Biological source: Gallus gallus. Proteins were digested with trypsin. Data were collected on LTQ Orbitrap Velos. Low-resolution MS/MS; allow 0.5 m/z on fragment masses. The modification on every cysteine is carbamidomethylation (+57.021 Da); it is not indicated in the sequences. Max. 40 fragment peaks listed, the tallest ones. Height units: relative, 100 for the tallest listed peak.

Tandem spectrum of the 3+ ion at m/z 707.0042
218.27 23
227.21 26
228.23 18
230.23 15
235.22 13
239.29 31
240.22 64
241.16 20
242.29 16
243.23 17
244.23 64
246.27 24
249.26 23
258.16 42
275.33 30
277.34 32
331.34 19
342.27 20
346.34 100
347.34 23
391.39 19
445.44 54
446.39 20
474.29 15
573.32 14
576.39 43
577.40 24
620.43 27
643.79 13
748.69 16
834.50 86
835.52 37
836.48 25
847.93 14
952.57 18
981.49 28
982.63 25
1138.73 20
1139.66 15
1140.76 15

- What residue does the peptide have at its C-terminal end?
  The residue is lysine (K).

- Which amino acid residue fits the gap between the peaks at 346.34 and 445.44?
  The match is valine (V): gap 99.10, residue mass 99.07.

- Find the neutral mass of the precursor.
  Computed: 2117.991 Da. Method: (m/z − 1.00728) × 3.

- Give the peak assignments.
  [(346.34, "y(3)"), (834.50, "y(7)"), (244.23, "b(2)"), (445.44, "y(4)"), (576.39, "y(5)"), (835.52, "y(7) iso1"), (275.33, "y(2)"), (981.49, "y(8)"), (620.43, "b(5)"), (1138.73, "b(10)"), (446.39, "y(4) iso1"), (391.39, "b(3)"), (952.57, "b(8)"), (1139.66, "b(10) iso1"), (474.29, "b(4)-H2O"), (643.79, "b(11) 2+")]

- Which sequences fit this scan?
  WGFTKFNADAFEEMVAQK - near certain, 99%